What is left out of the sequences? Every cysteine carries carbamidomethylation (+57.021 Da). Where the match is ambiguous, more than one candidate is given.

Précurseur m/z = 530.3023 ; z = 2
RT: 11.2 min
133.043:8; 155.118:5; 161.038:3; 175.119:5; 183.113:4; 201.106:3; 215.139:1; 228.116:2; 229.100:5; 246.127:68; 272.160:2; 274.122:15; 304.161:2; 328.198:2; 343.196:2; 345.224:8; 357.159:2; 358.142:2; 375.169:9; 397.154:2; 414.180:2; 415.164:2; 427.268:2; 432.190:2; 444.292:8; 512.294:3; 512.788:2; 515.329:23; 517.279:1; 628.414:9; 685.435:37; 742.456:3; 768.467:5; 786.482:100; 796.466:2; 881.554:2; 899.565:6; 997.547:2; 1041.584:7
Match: CLTGLAVGLR, firm, 99%
Calculated monoisotopic mass: 1058.5907 Da | Share of listed intensity explained: 86% | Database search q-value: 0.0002 | Observed mass: 1058.590 Da | Residues whose order the peaks leave open: G8-L9
Assignments: {"y1 +R": 175.119, "y3 +GL": 345.224, "y4 +V": 444.292, "y5 +A": 515.329, "y6 +L": 628.414, "y7 +G": 685.435, "y8 +T": 786.482, "y9 +L": 899.565, "b2 +CL": 274.122, "b3 +T": 375.169, "b4 +G": 432.190, "y3-NH3": 328.198, "y4-NH3": 427.268, "y8-H2O": 768.467, "y9-H2O": 881.554, "b3-H2O": 357.159, "b4-H2O": 414.180, "a1": 133.043, "a2": 246.127, "int(LT)": 215.139, "int(LTG)": 272.160, "int(TGLA)": 343.196}

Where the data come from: The protein sample was treated with trypsin for digestion. The mass spectrometer used for acquisition was Orbitrap Fusion Lumos.